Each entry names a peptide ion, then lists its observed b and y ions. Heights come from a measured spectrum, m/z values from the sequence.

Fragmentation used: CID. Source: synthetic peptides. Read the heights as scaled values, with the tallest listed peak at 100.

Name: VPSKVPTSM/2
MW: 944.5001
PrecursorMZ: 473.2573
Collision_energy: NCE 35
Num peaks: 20
150.058 1 y1+
197.128 4 b2+
237.090 2 y2+
256.166 1 b5++
284.160 1 b3+
331.681 1 y6++
338.138 1 y3+
355.216 1 b7++
398.732 4 b8++
412.255 2 b4+
423.723 100 y8++
435.191 7 y4+
511.324 4 b5+
534.259 1 y5+
608.377 1 b6+
662.354 1 y6+
709.424 2 b7+
749.386 14 y7+
796.456 3 b8+
846.439 5 y8+

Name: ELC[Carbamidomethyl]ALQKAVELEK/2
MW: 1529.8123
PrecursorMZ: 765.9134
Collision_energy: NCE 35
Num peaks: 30
243.134 4 b2+
276.155 12 y2+
389.239 26 y3+
403.165 5 b3+
422.223 2 b7++
474.202 16 b4+
507.276 3 b9++
518.282 33 y4+
529.316 2 y9++
564.835 9 y10++
571.797 9 b10++
587.286 19 b5+
617.350 23 y5+
628.339 7 b11++
644.850 100 y11++
688.388 55 y6+
701.392 57 y12++
715.344 15 b6+
816.483 48 y7+
843.439 6 b7+
914.476 14 b8+
944.541 55 y8+
1013.545 32 b9+
1057.625 44 y9+
1128.662 28 y10+
1142.587 33 b10+
1255.672 13 b11+
1288.693 13 y11+
1384.714 32 b12+
1401.777 2 y12+

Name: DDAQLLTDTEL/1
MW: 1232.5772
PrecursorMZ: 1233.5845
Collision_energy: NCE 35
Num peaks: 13
430.157 1 b4+
477.219 1 y4+
543.241 8 b5+
578.267 1 y5+
656.325 23 b6+
691.351 11 y6+
757.373 21 b7+
804.435 8 y7+
872.400 20 b8+
932.494 4 y8+
973.447 59 b9+
1003.531 3 y9+
1102.490 100 b10+

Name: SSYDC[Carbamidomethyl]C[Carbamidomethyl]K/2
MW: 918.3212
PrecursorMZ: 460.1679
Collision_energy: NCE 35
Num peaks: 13
147.113 10 y1+
175.071 24 b2+
307.143 3 y2+
338.135 3 b3+
373.136 54 y5++
416.652 12 y6++
453.162 8 b4+
467.174 12 y3+
582.201 43 y4+
613.192 1 b5+
745.264 100 y5+
773.223 4 b6+
832.296 4 y6+

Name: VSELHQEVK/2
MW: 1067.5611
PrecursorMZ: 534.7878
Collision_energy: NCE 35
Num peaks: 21
187.108 6 b2+
246.181 42 y2+
252.145 1 y4++
316.150 10 b3+
320.674 3 y5++
375.224 6 y3+
377.216 7 y6++
412.201 1 b7++
429.234 8 b4+
441.738 22 y7++
461.735 1 b8++
485.254 100 y8++
503.282 34 y4+
566.293 24 b5+
640.341 68 y5+
694.352 11 b6+
753.425 38 y6+
823.394 82 b7+
882.468 26 y7+
922.463 37 b8+
969.500 10 y8+

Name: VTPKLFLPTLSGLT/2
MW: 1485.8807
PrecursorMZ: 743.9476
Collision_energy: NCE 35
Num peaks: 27
233.150 1 y2+
290.171 1 y3+
377.203 4 y4+
426.271 1 b4+
490.287 3 y5+
499.308 1 b9++
539.355 5 b5+
591.335 2 y6+
599.366 37 b11++
627.876 23 b12++
643.890 97 y12++
684.419 86 b13++
686.424 32 b6+
688.388 100 y7+
694.413 4 y13++
799.508 88 b7+
801.472 35 y8+
896.560 1 b8+
948.540 6 y9+
997.608 6 b9+
1061.624 5 y10+
1110.692 18 b10+
1189.719 1 y11+
1197.724 10 b11+
1254.746 11 b12+
1286.772 11 y12+
1367.830 1 b13+

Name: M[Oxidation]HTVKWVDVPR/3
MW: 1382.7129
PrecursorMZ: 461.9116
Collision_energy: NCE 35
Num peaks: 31
143.054 1 b2++
175.119 2 y1+
186.124 1 y3++
243.112 1 b4++
243.637 1 y4++
272.172 13 y2+
285.102 28 b2+
293.171 3 y5++
307.160 1 b5++
371.240 38 y3+
386.149 52 b3+
386.211 52 y6++
400.200 30 b6++
449.734 39 b7++
450.259 39 y7++
485.218 14 b4+
486.267 100 y4+
499.793 15 y8++
507.247 21 b8++
550.317 75 y9++
556.781 4 b9++
585.336 44 y5+
605.308 1 b10++
613.313 21 b5+
618.846 17 y10++
771.415 17 y6+
799.392 3 b6+
898.460 1 b7+
899.510 2 y7+
998.578 1 y8+
1013.487 1 b8+

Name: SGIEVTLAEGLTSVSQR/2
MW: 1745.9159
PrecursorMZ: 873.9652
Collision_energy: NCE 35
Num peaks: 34
258.145 1 b3+
303.178 6 y2+
387.187 5 b4+
390.210 84 y3+
424.235 1 y8++
486.256 10 b5+
489.278 29 y4+
524.275 2 y10++
576.310 97 y5+
587.304 10 b6+
631.341 1 y12++
677.358 80 y6+
700.388 22 b7+
745.396 6 y14++
771.425 26 b8+
790.442 28 y7+
801.938 3 y15++
830.449 23 y16++
847.463 100 y8+
900.467 34 b9+
957.489 22 b10+
976.506 66 y9+
1047.543 77 y10+
1070.573 46 b11+
1160.627 20 y11+
1171.620 59 b12+
1258.652 6 b13+
1261.675 32 y12+
1357.721 14 b14+
1360.743 6 y13+
1444.753 9 b15+
1489.786 1 y14+
1572.812 5 b16+
1659.891 1 y16+